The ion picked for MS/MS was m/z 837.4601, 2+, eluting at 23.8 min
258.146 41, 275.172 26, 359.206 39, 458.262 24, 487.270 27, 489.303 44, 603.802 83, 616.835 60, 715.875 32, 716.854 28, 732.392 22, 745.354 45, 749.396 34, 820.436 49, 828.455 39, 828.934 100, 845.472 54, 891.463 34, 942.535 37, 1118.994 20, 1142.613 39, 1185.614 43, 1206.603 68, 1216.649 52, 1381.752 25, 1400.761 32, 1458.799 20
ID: KSLEGNTVLQDTLQK, 90%
Modified residues: none | Chemical formula: C71H124N20O26 | Mass error: +3.6 ppm | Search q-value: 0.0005 | Protein's organism: Escherichia coli | Residues the ladder does not order: K1-S2, L3-E4, G5-V8, Q10-D11, T12-L13, Q14-K15
Ion assignments:
  828.93 precursor-NH3++
  845.47 y7+
  1216.65 y11+
  489.30 y4+
  1185.61 b11+
  258.15 y2-NH3+
  1142.61 y10-NH3+
  828.46 precursor-H2O++
  942.54 b9+
  275.17 y2+
  1381.75 b13-H2O+
  458.26 b4+
  732.39 y6+
  1458.80 y13+
Further peaks fit a co-eluting peptide: ALGPEPM(+15.99)AAAYVQPSR (2+), giving y3+ 359.21, y6+ 749.40, y7+ 820.44, y11+ 1206.60

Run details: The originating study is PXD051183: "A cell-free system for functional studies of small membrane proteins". The sample was sourced from Escherichia coli. Small bacterial membrane proteins (MgrB, SafA, AcrZ) were made in a cell-free transcription-translation system with lipid sponge droplets, and their function was tested. The FLAG-tagged proteins were used as bait in in vitro co-immunoprecipitations with detergent-solubilized E. coli membranes from the matching knockout strains, or with purified PhoQ, and the bound proteins were identified by shotgun proteomics. Experimental condition: extract: anti-FLAG magnetic bead pull-down. Digest: trypsin. Acquisition was done on Orbitrap Exploris 480.